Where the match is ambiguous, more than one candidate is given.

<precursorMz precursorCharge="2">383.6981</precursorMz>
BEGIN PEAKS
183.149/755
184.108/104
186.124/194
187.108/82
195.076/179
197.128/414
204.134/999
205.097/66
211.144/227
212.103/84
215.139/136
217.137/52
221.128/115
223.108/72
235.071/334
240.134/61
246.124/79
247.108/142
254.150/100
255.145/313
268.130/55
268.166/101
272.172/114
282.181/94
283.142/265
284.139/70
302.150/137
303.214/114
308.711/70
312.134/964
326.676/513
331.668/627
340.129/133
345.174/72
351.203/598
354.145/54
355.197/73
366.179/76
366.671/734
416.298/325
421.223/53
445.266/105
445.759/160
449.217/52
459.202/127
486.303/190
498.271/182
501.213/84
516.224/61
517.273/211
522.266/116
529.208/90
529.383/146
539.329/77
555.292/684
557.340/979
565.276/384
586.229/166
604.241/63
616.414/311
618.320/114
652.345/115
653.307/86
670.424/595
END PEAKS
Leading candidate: NPGFFGK
Conf.: 0.98
Alternatives: none close
Mods: none
Chemical formula: C37H51N9O9
Theoretical neutral mass: 765.3810 Da
Error: +0.9 ppm
Bond coverage: 5 of 6
Species: Chaetomium thermophilum
Neutral mass: 765.382 Da
Order not shown by the fragments: G6-K7
Annotated peaks: 184.108 a(2), 186.124 y(2)-H2O, 187.108 y(2)-NH3, 195.076 b(2)-NH3, 204.134 y(2), 212.103 b(2), 302.150 PGF internal, 326.676 y(6)++, 351.203 y(3), 449.217 PGFF internal, 498.271 y(4), 555.292 y(5), 652.345 y(6)

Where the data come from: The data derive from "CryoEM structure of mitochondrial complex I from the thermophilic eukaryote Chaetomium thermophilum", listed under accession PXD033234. The biological source of the sample is Thermochaetoides thermophila. The protease here was trypsin. Precursors were fragmented using HCD; instrument: Orbitrap Fusion Lumos.